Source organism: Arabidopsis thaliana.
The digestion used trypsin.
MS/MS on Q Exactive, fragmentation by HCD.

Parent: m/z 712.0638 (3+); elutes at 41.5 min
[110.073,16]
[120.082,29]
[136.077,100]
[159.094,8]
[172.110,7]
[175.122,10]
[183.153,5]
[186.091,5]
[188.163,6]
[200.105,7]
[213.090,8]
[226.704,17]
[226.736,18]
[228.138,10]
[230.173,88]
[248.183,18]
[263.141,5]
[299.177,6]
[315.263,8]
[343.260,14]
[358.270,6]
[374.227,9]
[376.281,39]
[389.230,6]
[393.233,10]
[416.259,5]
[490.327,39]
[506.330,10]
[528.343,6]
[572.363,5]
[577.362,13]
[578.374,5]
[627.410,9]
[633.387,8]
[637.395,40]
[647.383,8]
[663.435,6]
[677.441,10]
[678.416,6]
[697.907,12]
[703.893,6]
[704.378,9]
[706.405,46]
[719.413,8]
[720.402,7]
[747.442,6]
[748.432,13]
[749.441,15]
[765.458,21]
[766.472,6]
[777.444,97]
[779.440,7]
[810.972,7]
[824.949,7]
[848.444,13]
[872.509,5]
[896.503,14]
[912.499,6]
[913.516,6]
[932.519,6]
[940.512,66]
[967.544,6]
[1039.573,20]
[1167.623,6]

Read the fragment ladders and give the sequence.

Charge 3+ and m/z 712.0638 put the neutral mass of the precursor at 2133.170 Da.

With water plus a proton (19.018) as the starting point, the y ladder from the C-terminus reads:
y1 376.281: +357.263 = K(+229.16)
y2 490.327: +114.046 = N
y3 637.395: +147.068 = F
y4 765.458: +128.063 = Q
y5 896.503: +131.045 = M
y6 967.544: +71.041 = A
Remainder from the last y ion to MH+: 1166.63 = an unread stretch

We read the b series from the N-terminus, starting from a proton (1.007):
b1 393.233: +392.226 = Y with the terminal +229.16
b2 506.330: +113.097 = L/I
b3 577.362: +71.032 = A
b4 706.405: +129.043 = E
b5 777.444: +71.039 = A
b6 940.512: +163.068 = Y
b7 1039.573: +99.061 = V
b8 1167.623: +128.050 = Q

For the matched peptide, (+229.16)-YLAEAYVQAMQFNK(+229.16), the calculated mass is 2133.133 Da. Note that the steps do not separate L from I.

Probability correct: 99%
Explained peaks: 136.077 immonium Y; 777.444 b5; 230.173 cleaved tag; 940.512 b6; 706.405 b4; 637.395 y3; 490.327 y2; 376.281 y1; 120.082 immonium F; 765.458 y4; 1039.573 b7; 749.441 a5; 896.503 y5; 577.362 b3; 748.432 y4-NH3; 228.138 internal VQ; 393.233 b1; 506.330 b2; 200.105 internal QA; 172.110 internal QA-CO; 1167.623 b8; 766.472 y4 iso1; 358.270 y1-H2O; 747.442 y4-H2O; 299.177 internal VQA; 967.544 y6; 678.416 a4; 578.374 b3 iso1; 263.141 internal YV